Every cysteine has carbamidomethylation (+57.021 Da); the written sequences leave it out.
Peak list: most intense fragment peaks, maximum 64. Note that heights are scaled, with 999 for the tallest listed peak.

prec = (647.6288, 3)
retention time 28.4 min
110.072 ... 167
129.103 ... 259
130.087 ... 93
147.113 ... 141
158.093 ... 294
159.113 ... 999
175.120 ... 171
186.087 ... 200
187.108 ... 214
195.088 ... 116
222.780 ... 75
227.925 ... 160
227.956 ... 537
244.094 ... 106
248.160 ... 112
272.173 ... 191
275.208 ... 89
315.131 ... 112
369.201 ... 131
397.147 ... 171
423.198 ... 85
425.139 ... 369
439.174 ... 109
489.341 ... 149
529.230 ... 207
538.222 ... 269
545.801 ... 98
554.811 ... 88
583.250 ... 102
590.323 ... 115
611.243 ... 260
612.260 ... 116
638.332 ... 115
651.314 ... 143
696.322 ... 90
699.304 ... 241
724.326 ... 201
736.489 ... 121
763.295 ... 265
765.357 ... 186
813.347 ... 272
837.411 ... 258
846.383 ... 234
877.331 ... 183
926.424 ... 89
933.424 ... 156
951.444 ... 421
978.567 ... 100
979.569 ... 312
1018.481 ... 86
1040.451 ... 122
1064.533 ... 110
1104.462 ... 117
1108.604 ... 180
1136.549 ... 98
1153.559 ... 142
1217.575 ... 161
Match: SVDDGHIININSM(+15.99)CGHR (99%)
Modified residues: oxidation on M13
Molecular formula: C77H125N27O28S2
Explained intensity: 52%
Backbone bonds with an ion: 10 of 16
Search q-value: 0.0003
Precursor neutral mass: 1939.865 Da
Residues the ladder does not order: S1-V2, D3-H6, S12-M13, G15-H16
Marked peaks: 175.120 [y1 +R], 369.201 [y3 +GH], 529.230 [y4 +C], 763.295 [y6 +SM(+15.99)], 877.331 [y7 +N], 439.174 [y7++], 1104.462 [y9 +NI], 1217.575 [y10 +I], 187.108 [b2 +SV], 611.243 [b6], 724.326 [b7 +I], 837.411 [b8 +I], 951.444 [b9 +N], 1064.533 [b10 +I], 158.093 [y1-NH3], 699.304 [y6-CH4SO], 813.347 [y7-CH4SO], 926.424 [y8-CH4SO], 1153.559 [y10-CH4SO], 159.113 [a2], 583.250 [a6], 423.198 [int DGHI], 425.139 [int DDGH], 110.072 [imm H]

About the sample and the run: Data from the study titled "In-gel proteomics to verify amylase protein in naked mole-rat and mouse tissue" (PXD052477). The study covers Mus musculus and Heterocephalus glaber. Experimental condition: extract: in-gel tryptic digest. Proteins were digested with trypsin. Acquisition: HCD on Orbitrap Exploris 480.